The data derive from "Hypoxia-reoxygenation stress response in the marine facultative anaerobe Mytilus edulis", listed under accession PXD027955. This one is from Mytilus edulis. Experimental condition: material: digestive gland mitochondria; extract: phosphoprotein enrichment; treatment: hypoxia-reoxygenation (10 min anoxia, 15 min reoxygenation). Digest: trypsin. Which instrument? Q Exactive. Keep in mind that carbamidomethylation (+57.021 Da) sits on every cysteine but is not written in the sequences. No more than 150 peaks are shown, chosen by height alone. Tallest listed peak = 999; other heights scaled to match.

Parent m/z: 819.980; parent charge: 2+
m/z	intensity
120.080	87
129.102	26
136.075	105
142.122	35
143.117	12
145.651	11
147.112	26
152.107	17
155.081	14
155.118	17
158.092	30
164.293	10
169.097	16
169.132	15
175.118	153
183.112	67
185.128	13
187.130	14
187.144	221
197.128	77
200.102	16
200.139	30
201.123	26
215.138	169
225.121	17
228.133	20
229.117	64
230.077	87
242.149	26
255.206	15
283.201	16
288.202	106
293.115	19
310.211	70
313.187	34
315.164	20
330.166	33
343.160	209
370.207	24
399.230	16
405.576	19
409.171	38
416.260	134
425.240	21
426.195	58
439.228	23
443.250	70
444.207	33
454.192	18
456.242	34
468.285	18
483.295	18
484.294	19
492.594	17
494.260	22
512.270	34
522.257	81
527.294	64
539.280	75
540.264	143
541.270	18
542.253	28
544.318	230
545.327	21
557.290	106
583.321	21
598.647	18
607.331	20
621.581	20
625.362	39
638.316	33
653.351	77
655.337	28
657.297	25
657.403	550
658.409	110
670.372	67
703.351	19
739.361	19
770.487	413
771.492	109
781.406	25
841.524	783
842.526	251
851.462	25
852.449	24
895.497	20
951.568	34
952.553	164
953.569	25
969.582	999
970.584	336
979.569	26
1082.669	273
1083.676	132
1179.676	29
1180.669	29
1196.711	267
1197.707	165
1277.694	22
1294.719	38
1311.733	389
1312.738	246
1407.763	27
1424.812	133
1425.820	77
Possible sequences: {"LTIDNLQAILQQIR": "high"}
Modified residues: none; Share of listed intensity explained: 86%; Bond coverage: 12 of 13; From protein: Peroxisomal biogenesis factor 3 (MEDL_11337, A0A8S3QI41); Location: 203-216; Species: Mytilus edulis
Peak annotations:
m/z 175.118: y1
m/z 288.202: y2
m/z 416.260: y3
m/z 544.318: y4
m/z 657.403: y5
m/z 770.487: y6
m/z 841.524: y7
m/z 969.582: y8
m/z 1082.669: y9
m/z 1196.711: y10
m/z 1311.733: y11
m/z 1424.812: y12
m/z 215.138: b2
m/z 443.250: b4
m/z 557.290: b5
m/z 670.372: b6
m/z 158.092: y1-NH3
m/z 399.230: y3-NH3
m/z 527.294: y4-NH3
m/z 952.553: y8-NH3
m/z 1179.676: y10-NH3
m/z 1294.719: y11-NH3
m/z 197.128: b2-H2O
m/z 310.211: b3-H2O
m/z 425.240: b4-H2O
m/z 539.280: b5-H2O
m/z 540.264: b5-NH3
m/z 653.351: b6-NH3
m/z 781.406: b7-NH3
m/z 851.462: b8-H2O
m/z 852.449: b8-NH3
m/z 187.144: a2
m/z 185.128: internal AI
m/z 200.102: internal QA
m/z 200.139: internal NL-CO
m/z 201.123: internal ID-CO
m/z 228.133: internal NL
m/z 229.117: internal ID
m/z 230.077: internal DN
m/z 242.149: internal LQ
m/z 313.187: internal LQA
m/z 330.166: internal TID
m/z 343.160: internal IDN
m/z 370.207: internal LQQ
m/z 444.207: internal TIDN
m/z 456.242: internal IDNL
m/z 483.295: internal ILQQ
m/z 541.270: b5-NH3 13C
m/z 545.327: y4 13C
m/z 658.409: y5 13C
m/z 771.492: y6 13C
m/z 842.526: y7 13C
m/z 970.584: y8 13C
m/z 1083.676: y9 13C
m/z 1180.669: y10-NH3 13C
m/z 1197.707: y10 13C
m/z 1312.738: y11 13C
m/z 1425.820: y12 13C